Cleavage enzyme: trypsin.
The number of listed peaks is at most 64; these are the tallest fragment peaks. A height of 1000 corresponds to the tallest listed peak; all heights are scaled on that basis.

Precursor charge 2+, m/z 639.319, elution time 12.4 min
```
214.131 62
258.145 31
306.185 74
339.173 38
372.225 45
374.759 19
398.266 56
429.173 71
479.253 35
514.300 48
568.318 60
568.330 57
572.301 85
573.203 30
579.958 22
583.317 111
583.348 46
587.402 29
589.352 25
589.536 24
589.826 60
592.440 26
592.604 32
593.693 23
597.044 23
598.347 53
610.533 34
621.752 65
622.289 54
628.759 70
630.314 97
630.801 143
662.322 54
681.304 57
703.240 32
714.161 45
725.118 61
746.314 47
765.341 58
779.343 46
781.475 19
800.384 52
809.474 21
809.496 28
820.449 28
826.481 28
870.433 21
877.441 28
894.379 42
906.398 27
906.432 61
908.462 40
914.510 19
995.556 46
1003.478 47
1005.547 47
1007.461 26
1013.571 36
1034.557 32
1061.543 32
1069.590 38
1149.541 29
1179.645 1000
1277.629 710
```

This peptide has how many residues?
11 residues in total.

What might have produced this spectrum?
KGSQLS(+79.97)PQPQK, probability 0.98

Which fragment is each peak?
- y2-17, 258.145
- y3, 372.225
- b5, 514.300
- b6-98, 583.317
- precursor-18^2, 630.314
- precursor-17^2, 630.801
- b6, 681.304
- y6-18, 746.314
- y7, 877.441
- b8, 906.398
- b9, 1003.478
- y10, 1149.541
- precursor, 1277.629

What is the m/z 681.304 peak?
Assignment for m/z 681.304: b6, i.e. the first 6 residues (KGSQLS), charge 1+.

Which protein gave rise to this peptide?
Alpha-protein kinase 3 (ALPK3, Q96L96), residues 1648 to 1658.

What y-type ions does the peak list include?
y3, y7 and y10.

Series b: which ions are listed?
b5, b6, b8 and b9.